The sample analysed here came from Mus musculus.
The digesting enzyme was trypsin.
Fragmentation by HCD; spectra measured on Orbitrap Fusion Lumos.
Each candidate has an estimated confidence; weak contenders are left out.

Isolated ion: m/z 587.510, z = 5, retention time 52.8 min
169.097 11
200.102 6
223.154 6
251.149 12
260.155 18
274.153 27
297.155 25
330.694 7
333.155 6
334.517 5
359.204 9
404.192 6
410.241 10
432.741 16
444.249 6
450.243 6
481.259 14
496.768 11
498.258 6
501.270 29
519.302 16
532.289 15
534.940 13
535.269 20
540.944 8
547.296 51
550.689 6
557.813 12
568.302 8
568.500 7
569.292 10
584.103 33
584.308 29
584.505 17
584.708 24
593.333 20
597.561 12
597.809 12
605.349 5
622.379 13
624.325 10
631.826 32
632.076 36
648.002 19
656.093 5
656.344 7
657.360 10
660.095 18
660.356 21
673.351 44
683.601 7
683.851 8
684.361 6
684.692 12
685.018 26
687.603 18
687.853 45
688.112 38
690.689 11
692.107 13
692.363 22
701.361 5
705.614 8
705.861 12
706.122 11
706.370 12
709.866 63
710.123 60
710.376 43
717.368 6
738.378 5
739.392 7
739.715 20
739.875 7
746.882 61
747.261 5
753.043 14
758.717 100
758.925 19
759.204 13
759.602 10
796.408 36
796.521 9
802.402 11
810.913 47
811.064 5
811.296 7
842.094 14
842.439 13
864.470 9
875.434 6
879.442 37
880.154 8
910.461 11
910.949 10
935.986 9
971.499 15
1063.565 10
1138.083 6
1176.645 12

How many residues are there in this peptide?
25 residues in total.

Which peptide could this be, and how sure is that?
#1 PAQLHIGFQALHQFC[Carbamidomethyl]ALHNQPPRPR - secure, 99%

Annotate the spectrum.
758.717 is y19^3, 746.882 is y12^2, 547.296 is b5, 810.913 is y13^2, 673.351 is y11^2, 879.442 is y14^2, 796.408 is y20^3, 584.103 is precursor-17^5, 501.270 is y8^2, 584.308 is precursor-17^5+i, 274.153 is b5^2, 297.155 is b3, 584.708 is precursor-17^5+3i, 593.333 is y10^2, 739.715 is y18^3, 648.002 is y16^3, 584.505 is precursor-17^5+2i, 432.741 is b8^2, 519.302 is a5, 532.289 is b10^2, 971.499 is y16^2, 481.259 is b13^3, 842.094 is y21^3, 622.379 is y5, 251.149 is internal LH, 1176.645 is b11, 557.813 is y9^2, 690.689 is b18^3, 496.768 is b9^2, 169.097 is b2, 910.461 is b16^2, 802.402 is y13-17^2, 1063.565 is b10, 410.241 is b4, 657.360 is b12^2, 624.325 is y15^3, 359.204 is b7^2, 864.470 is b8, 935.986 is y15^2, 540.944 is y13^3, 330.694 is b6^2, 223.154 is internal LH-28, 200.102 is internal AQ, 333.155 is internal GFQ, 498.258 is y12^3, 404.192 is internal GFQA, 450.243 is internal AQLH, 334.517 is y8^3, 738.378 is y12-17^2, 605.349 is y5-17